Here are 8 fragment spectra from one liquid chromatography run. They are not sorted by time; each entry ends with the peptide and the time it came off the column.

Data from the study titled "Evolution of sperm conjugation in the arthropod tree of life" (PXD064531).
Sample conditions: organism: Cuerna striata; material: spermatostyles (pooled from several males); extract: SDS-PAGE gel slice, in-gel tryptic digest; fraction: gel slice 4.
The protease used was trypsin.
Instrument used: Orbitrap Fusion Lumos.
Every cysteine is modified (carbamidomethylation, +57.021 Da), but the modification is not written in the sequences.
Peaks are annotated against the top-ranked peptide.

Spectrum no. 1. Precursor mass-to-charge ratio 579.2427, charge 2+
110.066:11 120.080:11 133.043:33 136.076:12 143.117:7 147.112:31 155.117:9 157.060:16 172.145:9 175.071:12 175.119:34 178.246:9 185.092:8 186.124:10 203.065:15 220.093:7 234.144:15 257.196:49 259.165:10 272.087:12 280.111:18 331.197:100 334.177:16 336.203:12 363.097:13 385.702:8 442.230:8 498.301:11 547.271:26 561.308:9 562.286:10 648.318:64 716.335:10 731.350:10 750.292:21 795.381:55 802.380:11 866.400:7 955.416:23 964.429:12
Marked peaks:
immonium F 120.080
immonium C(cam) 133.043
y1 147.112
a2 175.071
internal PS 185.092
b2 203.065
y2 234.144
y3 331.197
b3 363.097
y4-H2O 442.230
y5 547.271
y6 648.318
y7 795.381
y8 955.416
Best match: SDCFTSEPSK (confidence 99%)
RT (min): 37.1

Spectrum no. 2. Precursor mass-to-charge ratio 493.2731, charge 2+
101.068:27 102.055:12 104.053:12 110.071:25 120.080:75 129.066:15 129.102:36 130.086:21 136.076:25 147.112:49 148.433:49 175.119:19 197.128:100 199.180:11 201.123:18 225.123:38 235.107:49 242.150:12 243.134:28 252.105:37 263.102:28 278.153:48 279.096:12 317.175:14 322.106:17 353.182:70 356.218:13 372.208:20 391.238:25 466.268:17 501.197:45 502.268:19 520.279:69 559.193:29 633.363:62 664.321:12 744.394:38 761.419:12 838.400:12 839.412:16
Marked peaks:
immonium E 102.055
immonium M 104.053
y1-H2O 129.102
y1-NH3 130.086
y1 147.112
a2 197.128
b2 225.123
internal IQ 242.150
internal IE 243.134
y2 278.153
b3 353.182
internal IEI 356.218
y6-H2O++ 372.208
y3 391.238
b4 466.268
y4-H2O 502.268
y4 520.279
y5 633.363
y6-NH3 744.394
y6 761.419
Best match: [-17.0265]-QIQIEIMK (confidence 99%)
RT (min): 93.8

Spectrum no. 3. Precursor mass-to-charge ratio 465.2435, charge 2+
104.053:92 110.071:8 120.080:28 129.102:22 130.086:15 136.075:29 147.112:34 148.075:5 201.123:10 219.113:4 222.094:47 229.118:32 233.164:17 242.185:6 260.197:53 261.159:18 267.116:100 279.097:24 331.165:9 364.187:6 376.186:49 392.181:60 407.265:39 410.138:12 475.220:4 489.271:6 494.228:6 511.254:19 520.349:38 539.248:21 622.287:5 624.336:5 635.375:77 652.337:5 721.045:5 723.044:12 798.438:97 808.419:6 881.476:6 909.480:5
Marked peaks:
immonium M 104.053
immonium F 120.080
y1-H2O 129.102
y1-NH3 130.086
immonium Y 136.075
y1 147.112
internal DL-CO 201.123
internal DL 229.118
internal LF-CO 233.164
y2-H2O 242.185
y2 260.197
internal LF 261.159
a2 267.116
internal YD 279.097
internal DLF 376.186
internal YDL 392.181
y3 407.265
b3 410.138
internal DLFL 489.271
y4 520.349
internal YDLF 539.248
y5 635.375
y6 798.438
Best match: MYDLFLK (confidence 99%)
RT (min): 83.1

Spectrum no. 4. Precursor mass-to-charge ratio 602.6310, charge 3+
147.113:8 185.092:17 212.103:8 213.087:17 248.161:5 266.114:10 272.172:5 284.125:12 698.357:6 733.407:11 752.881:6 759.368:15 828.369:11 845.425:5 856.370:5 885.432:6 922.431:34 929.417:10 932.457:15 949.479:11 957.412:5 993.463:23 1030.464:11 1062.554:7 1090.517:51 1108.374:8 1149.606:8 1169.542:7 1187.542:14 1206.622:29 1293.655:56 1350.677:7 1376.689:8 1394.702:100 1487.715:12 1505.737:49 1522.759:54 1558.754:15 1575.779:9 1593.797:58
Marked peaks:
a2 185.092
b2 213.087
b3-H2O 266.114
y2 272.172
b3 284.125
y6 733.407
y14-H2O++ 752.881
y7-NH3 845.425
y8-NH3 932.457
y8 949.479
y10 1149.606
y11 1206.622
y12 1293.655
y13-H2O 1376.689
y13 1394.702
y14-NH3 1505.737
y14 1522.759
y15-H2O 1575.779
y15 1593.797
Best match: DPAQTSGSLSETGFRPR (confidence 99%)
RT (min): 54.0

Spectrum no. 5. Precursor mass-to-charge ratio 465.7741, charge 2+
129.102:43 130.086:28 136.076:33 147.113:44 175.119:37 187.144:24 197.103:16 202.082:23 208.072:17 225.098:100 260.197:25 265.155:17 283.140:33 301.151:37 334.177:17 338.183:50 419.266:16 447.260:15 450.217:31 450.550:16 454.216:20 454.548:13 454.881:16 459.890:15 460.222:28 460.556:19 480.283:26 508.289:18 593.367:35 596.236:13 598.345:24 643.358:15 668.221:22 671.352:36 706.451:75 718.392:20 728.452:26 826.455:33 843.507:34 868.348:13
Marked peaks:
y1-H2O 129.102
y1-NH3 130.086
immonium Y 136.076
y1 147.113
a2 197.103
b2 225.098
y2 260.197
internal IGY 334.177
b3 338.183
internal LIGY 447.260
y4 480.283
b5 508.289
y5 593.367
a6 643.358
b6 671.352
y6 706.451
y7 843.507
Best match: SHLIGYIK (confidence 99%)
RT (min): 52.4

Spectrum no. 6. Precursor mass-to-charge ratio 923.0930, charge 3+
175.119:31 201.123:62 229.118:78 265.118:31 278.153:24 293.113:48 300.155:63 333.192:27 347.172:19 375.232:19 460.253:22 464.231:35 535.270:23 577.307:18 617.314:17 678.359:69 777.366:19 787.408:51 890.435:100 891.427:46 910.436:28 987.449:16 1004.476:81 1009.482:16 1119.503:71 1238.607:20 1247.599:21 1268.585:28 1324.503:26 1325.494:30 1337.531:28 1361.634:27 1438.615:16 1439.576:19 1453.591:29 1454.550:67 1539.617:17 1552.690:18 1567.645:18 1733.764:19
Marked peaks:
y1 175.119
a2 201.123
b2 229.118
b3 300.155
y3 375.232
y5 577.307
y6 678.359
y8 890.435
y9-NH3 987.449
y9 1004.476
y10 1119.503
y11 1247.599
y12 1361.634
y15 1733.764
Best match: DLAVM[+15.9949]LDM[+15.9949]LDEQNKDNPDTAMTVR (confidence 99%)
RT (min): 83.5

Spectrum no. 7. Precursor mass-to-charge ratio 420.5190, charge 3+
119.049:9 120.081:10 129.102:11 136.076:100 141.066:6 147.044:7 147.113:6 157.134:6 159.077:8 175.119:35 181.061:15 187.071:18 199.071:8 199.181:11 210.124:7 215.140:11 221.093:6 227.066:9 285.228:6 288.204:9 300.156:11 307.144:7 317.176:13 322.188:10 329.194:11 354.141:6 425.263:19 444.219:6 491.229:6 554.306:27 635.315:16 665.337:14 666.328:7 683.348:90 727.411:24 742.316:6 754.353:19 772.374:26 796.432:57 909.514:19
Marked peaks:
immonium F 120.081
y1 175.119
y3++ 210.124
b2-H2O 227.066
y2 322.188
y5 635.315
y6 772.374
Best match: EDGWHTDPFR (confidence 99%)
Further peaks fit a co-eluting peptide: YGELIEEHIR (3+), giving b2 221.093, y2 288.204, y3 425.263, y4 554.306, y5 683.348, y6 796.432, y7 909.514
RT (min): 61.4

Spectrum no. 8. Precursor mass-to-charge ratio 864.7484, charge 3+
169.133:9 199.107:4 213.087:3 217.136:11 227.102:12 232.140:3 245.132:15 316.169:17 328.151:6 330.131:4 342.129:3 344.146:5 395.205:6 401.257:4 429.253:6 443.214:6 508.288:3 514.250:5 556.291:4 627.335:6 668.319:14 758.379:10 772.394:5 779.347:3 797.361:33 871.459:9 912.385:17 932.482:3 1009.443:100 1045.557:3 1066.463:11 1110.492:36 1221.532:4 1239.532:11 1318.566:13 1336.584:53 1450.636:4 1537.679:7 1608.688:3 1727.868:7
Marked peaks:
internal TP 199.107
internal PD 213.087
a2 217.136
internal PE 227.102
y2 232.140
b2 245.132
b3 316.169
internal PET 328.151
internal DDV 330.131
internal PDE 342.129
internal LDD 344.146
y3 395.205
a4 401.257
b4 429.253
internal LDDV 443.214
y4 508.288
y5 668.319
b7 772.394
y6-H2O 779.347
y6 797.361
b8 871.459
y7 912.385
y8 1009.443
y9 1110.492
y10 1239.532
y11-H2O 1318.566
y11 1336.584
y12 1450.636
y14 1608.688
Best match: LMAILDDVIASNPETPDECLYGR (confidence 99%)
RT (min): 108.4